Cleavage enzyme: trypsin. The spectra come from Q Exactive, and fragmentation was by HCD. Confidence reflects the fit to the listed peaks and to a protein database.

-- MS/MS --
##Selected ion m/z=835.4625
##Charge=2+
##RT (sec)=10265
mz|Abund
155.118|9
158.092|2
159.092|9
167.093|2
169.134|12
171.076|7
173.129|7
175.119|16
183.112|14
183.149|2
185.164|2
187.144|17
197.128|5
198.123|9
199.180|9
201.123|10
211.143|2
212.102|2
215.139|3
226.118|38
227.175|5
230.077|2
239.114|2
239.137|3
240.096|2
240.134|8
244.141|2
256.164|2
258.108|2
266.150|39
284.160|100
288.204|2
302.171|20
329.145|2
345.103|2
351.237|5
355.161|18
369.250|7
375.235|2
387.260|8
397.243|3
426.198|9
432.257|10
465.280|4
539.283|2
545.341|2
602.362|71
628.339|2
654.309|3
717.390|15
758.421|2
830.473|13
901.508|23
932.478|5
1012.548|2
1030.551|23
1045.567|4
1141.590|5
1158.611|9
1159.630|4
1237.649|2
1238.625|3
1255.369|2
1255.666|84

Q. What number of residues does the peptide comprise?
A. Its length is 16 residues.

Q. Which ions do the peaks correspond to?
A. 175.119 [y1 +R]; 288.204 [y2 +L]; 375.235 [y3 +S]; 432.257 [y4 +G]; 545.341 [y5 +L]; 602.362 [y6 +G]; 717.390 [y7 +D]; 830.473 [y8 +L]; 901.508 [y9 +A]; 1030.551 [y10 +E]; 1158.611 [y11 +Q]; 1255.666 [y12 +P]; 628.339 [y12^2]; 201.123 [b2 +LS]; 302.171 [b3 +T]; 158.092 [y1-17]; 1012.548 [y10-18]; 1141.590 [y11-17]; 1237.649 [y12-18]; 183.112 [b2-18]; 284.160 [b3-18]; 397.243 [b4-18]; 173.129 [a2]; 183.149 [int. LP-28]; 187.144 [int. TL-28]; 197.128 [int. TL-18]; 198.123 [int. PQ-28]; 211.143 [int. LP]; 215.139 [int. TL]; 226.118 [int. PQ]; 240.096 [int. QE-18]; 258.108 [int. QE]; 329.145 [int. QEA]; 355.161 [int. PQE]; 426.198 [int. PQEA]; 539.283 [int. PQEAL]; 654.309 [int. PQEALD]

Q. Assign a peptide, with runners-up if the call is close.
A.
1. LSTLPQEALDGLGSLR 99%

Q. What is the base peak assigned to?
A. m/z 284.160 corresponds to b3-18, i.e. the first 3 residues (LST), charge 1+ after loss of water.

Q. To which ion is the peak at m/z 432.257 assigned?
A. The peak at m/z 432.257 is y4: the last 4 residues (GSLR), charge 1+.

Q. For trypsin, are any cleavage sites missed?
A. None were missed.